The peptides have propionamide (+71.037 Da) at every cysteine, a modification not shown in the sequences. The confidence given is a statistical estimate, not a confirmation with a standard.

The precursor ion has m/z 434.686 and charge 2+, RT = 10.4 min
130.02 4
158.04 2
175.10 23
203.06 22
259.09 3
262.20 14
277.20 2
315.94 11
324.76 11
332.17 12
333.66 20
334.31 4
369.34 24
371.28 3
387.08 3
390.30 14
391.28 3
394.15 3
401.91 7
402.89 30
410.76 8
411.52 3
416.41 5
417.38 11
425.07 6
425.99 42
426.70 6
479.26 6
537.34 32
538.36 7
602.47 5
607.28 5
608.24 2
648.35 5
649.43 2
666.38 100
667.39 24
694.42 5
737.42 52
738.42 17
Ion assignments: 666.38 -> y5; 737.42 -> y6; 425.99 -> precursor-H2O 2+; 537.34 -> y4; 667.39 -> y5 isotope; 369.34 -> y6 2+; 175.10 -> y1 or a2; 203.06 -> b2; 333.66 -> y5 2+; 738.42 -> y6 isotope; 390.30 -> y3; 262.20 -> y2; 332.17 -> b3; 324.76 -> y5-H2O 2+; 538.36 -> y4 isotope; 479.26 -> b4; 607.28 -> b5; 648.35 -> y5-H2O; 694.42 -> b6; 391.28 -> y3 isotope; 608.24 -> b5 isotope; 649.43 -> y5-H2O isotope
Possible peptides: {"MAEM[+15.9949]QSR": 0.99}
Theoretical neutral mass: 867.3579 Da | Backbone bonds with an ion: 6 of 6 | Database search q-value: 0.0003 | Protein: Heat shock protein 90 (Heat shock protein HtpG)(High temperature protein G) (htpG, Q18D10) | Taxon: Clostridioides difficile | Precursor neutral mass: 867.357 Da | Order not shown by the fragments: none

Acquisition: The specimen is from Clostridioides difficile 630. Conditions of this sample: strain: 630Δerm; material: cells; extract: cytosolic protein fraction; medium: brain heart infusion (BHI) complex medium; time: late exponential phase; internal standard: 15N-labelled cells grown on 15N-CDCM. Enzyme used for proteolysis: trypsin. Measured on LTQ Orbitrap Velos (CID). MS2 resolution: low (0.5 m/z tolerance).